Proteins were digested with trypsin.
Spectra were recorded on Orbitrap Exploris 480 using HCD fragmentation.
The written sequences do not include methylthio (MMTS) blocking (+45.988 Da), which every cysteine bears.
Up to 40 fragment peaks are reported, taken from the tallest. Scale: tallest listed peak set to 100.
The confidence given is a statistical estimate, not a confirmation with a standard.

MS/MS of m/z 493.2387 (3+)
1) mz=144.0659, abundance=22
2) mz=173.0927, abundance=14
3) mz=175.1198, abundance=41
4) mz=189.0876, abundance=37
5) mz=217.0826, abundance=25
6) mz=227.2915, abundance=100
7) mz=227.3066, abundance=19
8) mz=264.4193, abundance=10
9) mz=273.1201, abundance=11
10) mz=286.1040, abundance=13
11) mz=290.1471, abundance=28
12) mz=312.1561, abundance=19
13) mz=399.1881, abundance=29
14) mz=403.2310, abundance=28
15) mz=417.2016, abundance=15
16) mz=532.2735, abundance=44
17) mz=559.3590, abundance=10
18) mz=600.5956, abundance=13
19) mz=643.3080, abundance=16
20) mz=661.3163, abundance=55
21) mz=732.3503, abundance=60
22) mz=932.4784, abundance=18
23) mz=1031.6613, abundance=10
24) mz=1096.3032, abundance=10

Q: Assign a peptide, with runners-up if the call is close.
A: DTLSESLAEEIDR (confident)

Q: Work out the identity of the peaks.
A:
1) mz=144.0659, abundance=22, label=?
2) mz=173.0927, abundance=14, label=?
3) mz=175.1198, abundance=41, label=y1
4) mz=189.0876, abundance=37, label=a2
5) mz=217.0826, abundance=25, label=b2
6) mz=227.2915, abundance=100, label=?
7) mz=227.3066, abundance=19, label=?
8) mz=264.4193, abundance=10, label=?
9) mz=273.1201, abundance=11, label=y2-NH3
10) mz=286.1040, abundance=13, label=?
11) mz=290.1471, abundance=28, label=y2
12) mz=312.1561, abundance=19, label=b3-H2O
13) mz=399.1881, abundance=29, label=b4-H2O
14) mz=403.2310, abundance=28, label=y3
15) mz=417.2016, abundance=15, label=b4
16) mz=532.2735, abundance=44, label=y4
17) mz=559.3590, abundance=10, label=?
18) mz=600.5956, abundance=13, label=?
19) mz=643.3080, abundance=16, label=y5-H2O
20) mz=661.3163, abundance=55, label=y5
21) mz=732.3503, abundance=60, label=y6
22) mz=932.4784, abundance=18, label=y8
23) mz=1031.6613, abundance=10, label=?
24) mz=1096.3032, abundance=10, label=?

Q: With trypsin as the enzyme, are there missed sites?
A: None present.

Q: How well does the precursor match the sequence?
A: The deviation from the calculated m/z of 493.2387 is -0.1 ppm.